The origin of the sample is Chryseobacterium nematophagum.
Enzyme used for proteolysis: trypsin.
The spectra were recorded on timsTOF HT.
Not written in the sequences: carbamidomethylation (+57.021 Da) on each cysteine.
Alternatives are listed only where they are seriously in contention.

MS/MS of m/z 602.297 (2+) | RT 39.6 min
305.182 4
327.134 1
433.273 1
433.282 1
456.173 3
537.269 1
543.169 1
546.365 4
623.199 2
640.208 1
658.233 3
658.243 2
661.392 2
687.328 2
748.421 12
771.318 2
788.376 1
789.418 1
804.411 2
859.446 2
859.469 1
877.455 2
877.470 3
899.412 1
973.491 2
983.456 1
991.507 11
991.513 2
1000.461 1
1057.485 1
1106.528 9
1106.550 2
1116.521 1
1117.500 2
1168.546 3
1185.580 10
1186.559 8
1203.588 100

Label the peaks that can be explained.
* 305.182 = y3
* 327.134 = b3
* 433.273 = y4
* 456.173 = b4
* 546.365 = y5
* 658.233 = b6
* 661.392 = y6
* 748.421 = y7
* 771.318 = b7
* 859.446 = y8-H2O
* 877.455 = y8
* 899.412 = b8
* 973.491 = y9-H2O
* 991.507 = y9
* 1000.461 = b9
* 1057.485 = b10
* 1106.528 = y10
* 1203.588 = parent

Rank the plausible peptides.
* PDNESDLKTGK	0.99

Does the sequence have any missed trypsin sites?
Missed cleavage count: 1; located after K8.